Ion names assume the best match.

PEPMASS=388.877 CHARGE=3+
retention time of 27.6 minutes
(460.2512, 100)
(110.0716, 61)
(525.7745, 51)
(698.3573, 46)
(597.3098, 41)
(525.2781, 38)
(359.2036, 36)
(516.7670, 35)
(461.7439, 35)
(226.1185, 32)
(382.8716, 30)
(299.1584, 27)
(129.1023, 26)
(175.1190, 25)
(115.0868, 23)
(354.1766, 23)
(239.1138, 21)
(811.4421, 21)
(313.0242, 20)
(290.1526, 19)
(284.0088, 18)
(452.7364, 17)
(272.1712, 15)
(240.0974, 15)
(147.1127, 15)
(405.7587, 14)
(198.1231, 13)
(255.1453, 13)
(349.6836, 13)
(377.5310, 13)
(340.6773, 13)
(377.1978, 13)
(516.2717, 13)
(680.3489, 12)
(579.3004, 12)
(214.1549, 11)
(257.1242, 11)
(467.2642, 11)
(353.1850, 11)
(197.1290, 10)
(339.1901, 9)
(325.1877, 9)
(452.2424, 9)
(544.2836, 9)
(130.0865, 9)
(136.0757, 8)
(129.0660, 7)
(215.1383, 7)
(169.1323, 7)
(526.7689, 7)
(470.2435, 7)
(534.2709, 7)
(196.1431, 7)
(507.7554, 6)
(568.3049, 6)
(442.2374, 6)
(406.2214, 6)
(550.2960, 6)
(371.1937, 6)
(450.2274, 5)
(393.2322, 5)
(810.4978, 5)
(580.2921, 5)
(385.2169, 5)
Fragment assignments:
| m/z | ion |
|---|---|
| 175.12 | y1 |
| 272.17 | y2 |
| 359.20 | y3 |
| 460.25 | y4 |
| 597.31 | y5 |
| 299.16 | y5(2+) |
| 698.36 | y6 |
| 349.68 | y6(2+) |
| 811.44 | y7 |
| 406.22 | y7(2+) |
| 226.12 | b2 |
| 354.18 | b3 |
| 467.26 | b4 |
| 568.30 | b5 |
| 353.19 | b6(2+) |
| 255.15 | y2-NH3 |
| 442.24 | y4-H2O |
| 579.30 | y5-H2O |
| 290.15 | y5-H2O(2+) |
| 680.35 | y6-H2O |
| 340.68 | y6-H2O(2+) |
| 461.74 | y8-NH3(2+) |
| 525.28 | y9-H2O(2+) |
| 525.77 | y9-NH3(2+) |
| 550.30 | b5-H2O |
| 198.12 | a2 |
| 382.87 | p-H2O(3+) |
| 197.13 | int(IT-H2O) |
| 215.14 | int(IT) |
| 239.11 | int(TH) |
| 257.12 | int(QQ) |
| 110.07 | immonium H |
Putative peptide: PQQITHTSPR
How sure: 99%
Could also be: -
Molecular formula: C49H81N17O16
Share of listed intensity explained: 68%
Source protein: Histone deacetylase complex subunit SAP130 (SAP130, Q9H0E3)
Observed mass: 1163.609 Da
Order taken from the database: P1-Q2

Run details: The sample was prepared from Homo sapiens. Fragmentation: HCD.